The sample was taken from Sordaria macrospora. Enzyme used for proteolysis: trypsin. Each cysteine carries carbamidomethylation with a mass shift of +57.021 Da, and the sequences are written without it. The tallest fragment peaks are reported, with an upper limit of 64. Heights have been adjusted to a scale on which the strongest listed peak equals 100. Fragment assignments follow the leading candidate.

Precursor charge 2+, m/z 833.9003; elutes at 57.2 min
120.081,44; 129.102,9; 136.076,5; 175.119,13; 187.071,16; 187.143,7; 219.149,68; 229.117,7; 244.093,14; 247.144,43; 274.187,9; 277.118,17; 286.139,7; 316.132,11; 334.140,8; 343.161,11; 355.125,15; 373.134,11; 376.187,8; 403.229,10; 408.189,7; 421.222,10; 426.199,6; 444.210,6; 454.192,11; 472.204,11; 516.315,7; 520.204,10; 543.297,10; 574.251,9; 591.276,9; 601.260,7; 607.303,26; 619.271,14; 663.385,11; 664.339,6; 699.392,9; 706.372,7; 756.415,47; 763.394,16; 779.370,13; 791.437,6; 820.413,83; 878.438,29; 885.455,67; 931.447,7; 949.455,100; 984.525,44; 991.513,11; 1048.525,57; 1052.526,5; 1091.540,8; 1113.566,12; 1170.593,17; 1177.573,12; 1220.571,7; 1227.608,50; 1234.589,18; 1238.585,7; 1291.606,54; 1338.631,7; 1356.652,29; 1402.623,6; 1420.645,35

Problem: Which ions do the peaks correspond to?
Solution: y1 +R 175.12, y2 +V 274.19, y3 +M[Oxidation] 421.22, y4 +W 607.30, y5 +V 706.37, y6 +G 763.39, y7 +G 820.41, y8 +E 949.46, y9 +V 1048.53, y10 +E 1177.57, y11 +G 1234.59, y12 +G 1291.61, y13 +E 1420.65, b2 +VF 247.14, b3 +E 376.19, b6 +GGE 619.27, y6-CH4SO 699.39, y7-CH4SO 756.42, y8-CH4SO 885.46, y8-H2O 931.45, y9-CH4SO 984.53, y10-CH4SO 1113.57, y11-CH4SO 1170.59, y12-CH4SO 1227.61, y13-CH4SO 1356.65, b6-H2O 601.26, a2 219.15, a6 591.28, internal EG 187.07, internal EV 229.12, internal EGG 244.09, internal FE 277.12, internal GEV 286.14, internal FEG 334.14, internal GGEV 343.16, internal EGGE 373.13, Imm-F 120.08

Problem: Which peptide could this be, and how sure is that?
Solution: VFEGGEVEGGVWM[Oxidation]VR 99%

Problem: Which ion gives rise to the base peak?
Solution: That's y8 at m/z 949.455, in other words the last 8 residues (EGGVWMVR), charge 1+.

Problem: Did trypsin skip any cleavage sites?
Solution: No.

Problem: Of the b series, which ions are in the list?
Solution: b2, b3 and b6.